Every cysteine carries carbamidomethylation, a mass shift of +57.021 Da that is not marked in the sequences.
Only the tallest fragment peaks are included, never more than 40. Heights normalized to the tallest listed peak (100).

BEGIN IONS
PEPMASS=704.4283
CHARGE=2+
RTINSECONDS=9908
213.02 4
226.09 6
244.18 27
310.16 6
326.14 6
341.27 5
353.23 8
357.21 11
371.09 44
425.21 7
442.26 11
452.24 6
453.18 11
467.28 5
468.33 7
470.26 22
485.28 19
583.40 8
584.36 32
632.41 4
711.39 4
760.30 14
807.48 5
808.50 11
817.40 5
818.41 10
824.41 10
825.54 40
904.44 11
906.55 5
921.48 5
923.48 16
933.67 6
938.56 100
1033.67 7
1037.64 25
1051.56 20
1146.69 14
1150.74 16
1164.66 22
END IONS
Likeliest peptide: CPLVLQLVQLPK
Confidence in the match: 99%
Chemical formula: C65H114N16O16S; Monoisotopic mass: 1406.8319 Da; Matched intensity: 86%; Bonds covered: 9 of 11; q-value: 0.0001; Measured neutral mass: 1406.842 Da
Interpreted peaks: 226.09 (y2-H2O) | 244.18 (y2) | 353.23 (b3-H2O) | 357.21 (y3) | 371.09 (b3) | 442.26 (a4) | 452.24 (b4-H2O) | 453.18 (b4-NH3) | 467.28 (y4-H2O) | 468.33 (y4-NH3) | 470.26 (b4) | 485.28 (y4) | 583.40 (b5) | 584.36 (y5) | 711.39 (b6) | 808.50 (y7-NH3) | 824.41 (b7) | 825.54 (y7) | 906.55 (b8-NH3) | 921.48 (y8-NH3) | 923.48 (b8) | 938.56 (y8) | 1033.67 (b9-H2O) | 1037.64 (y9) | 1051.56 (b9) | 1146.69 (b10-H2O) | 1150.74 (y10) | 1164.66 (b10)

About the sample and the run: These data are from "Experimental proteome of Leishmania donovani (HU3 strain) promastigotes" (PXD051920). organism=Leishmania donovani. Deep proteome profiling of Leishmania donovani HU3 promastigotes used for proteogenomic re-annotation of the genome, including new protein-coding genes, N-terminal extensions and post-translational modifications. A single cultured sample was digested by different procedures (S-Trap or in-gel, trypsin or chymotrypsin) and analysed by LC-MS/MS; there are no experimental groups. Experimental condition: strain: HU3; material: promastigote cells; time: mid-logarithmic growth phase; medium: RPMI with 10% fetal bovine serum and hemin. The protease here was trypsin. Recorded on LTQ Orbitrap Velos. Fragment masses are of low resolution, good to about 0.5 m/z.